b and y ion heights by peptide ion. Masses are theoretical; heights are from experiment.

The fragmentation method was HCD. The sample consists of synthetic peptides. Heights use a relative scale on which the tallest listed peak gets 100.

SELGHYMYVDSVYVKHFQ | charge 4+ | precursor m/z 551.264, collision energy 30
147.08 100 y1
187.10 6 y4+++
217.08 52 b2
294.14 19 y2
329.69 3 y5++
411.22 22 y6++
431.20 19 y3
504.27 16 y8++
524.25 3 b5
559.30 19 y4
561.78 15 y9++
605.96 18 y14+++
611.32 14 y10++
624.96 21 y15+++
658.37 26 y5
662.66 36 y16+++
687.31 4 b6
692.85 16 y11++
705.67 5 y17+++
758.37 11 y12++
818.35 5 b7
821.43 51 y6
839.90 13 y13++
981.41 7 b8
1007.53 5 y8
1122.56 7 y9

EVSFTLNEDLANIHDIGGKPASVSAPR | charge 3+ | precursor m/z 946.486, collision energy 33
175.12 39 y1
229.12 22 b2
272.17 21 y2
430.24 13 y4
616.34 21 y6
696.37 31 y14++
752.92 20 y15++
784.43 100 y8
809.94 30 y16++
845.46 23 y17++
902.00 47 y18++
959.51 22 y19++
969.55 14 y10
1024.03 31 y20++
1026.57 73 y11
1081.05 71 y21++
1137.60 50 y22++
1139.65 53 y12
1254.68 83 y13
1391.74 57 y14

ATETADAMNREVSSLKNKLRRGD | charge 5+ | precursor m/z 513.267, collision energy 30
134.04 20 y1
173.09 29 b2
425.25 3 y11+++
493.80 6 y8++
550.34 3 y9++
553.32 7 y14+++
591.33 19 y15+++
593.85 8 y10++
635.01 41 y16+++
637.37 26 y11++
658.69 78 y17+++
686.90 6 y12++
697.04 100 y18+++
720.71 59 y19+++
751.43 4 y13++
754.40 38 y20+++

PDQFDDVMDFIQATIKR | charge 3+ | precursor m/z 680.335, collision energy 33
175.12 35 y1
213.09 21 b2
294.70 7 y5++
303.21 8 y2
341.15 27 b3
358.72 13 y6++
415.27 8 y7++
416.30 7 y3
488.21 11 b4
488.80 10 y8++
517.35 28 y4
546.31 14 y9++
588.38 58 y5
603.24 14 b5
611.83 8 y10++
661.37 6 y11++
716.44 100 y6
718.27 27 b6
718.88 9 y12++
776.40 17 y13++
817.34 19 b7
829.53 33 y7
913.96 8 y15++
948.38 8 b8
971.47 10 y16++
976.59 16 y8
1063.40 38 b9
1091.62 30 y9
1210.47 9 b10
1222.66 18 y10

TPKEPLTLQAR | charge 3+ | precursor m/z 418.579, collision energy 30
175.12 18 y1
187.61 2 y3++
199.11 5 b2
228.63 2 b4++
244.15 12 y4++
246.16 22 y2
277.15 31 b5++
294.68 5 y5++
327.20 6 b3
333.69 7 b6++
374.21 96 y3
384.22 10 b7++
456.25 32 b4
487.30 81 y4
528.31 3 y9++
553.30 33 b5
576.84 5 y10++
588.35 100 y5
666.38 23 b6
701.43 3 y6
767.43 17 b7
798.48 4 y7
880.51 1 b8
927.53 2 y8

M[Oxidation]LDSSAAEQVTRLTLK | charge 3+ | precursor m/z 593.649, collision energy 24
147.11 5 y1
260.20 2 y2
261.13 18 b2
376.15 7 b3
463.19 2 b4
479.81 2 y8++
544.33 4 y9++
579.85 9 y10++
615.36 16 y11++
653.31 1 b12++
658.88 12 y12++
702.40 34 y13++
709.85 1 b13++
759.91 100 y14++
816.45 15 y15++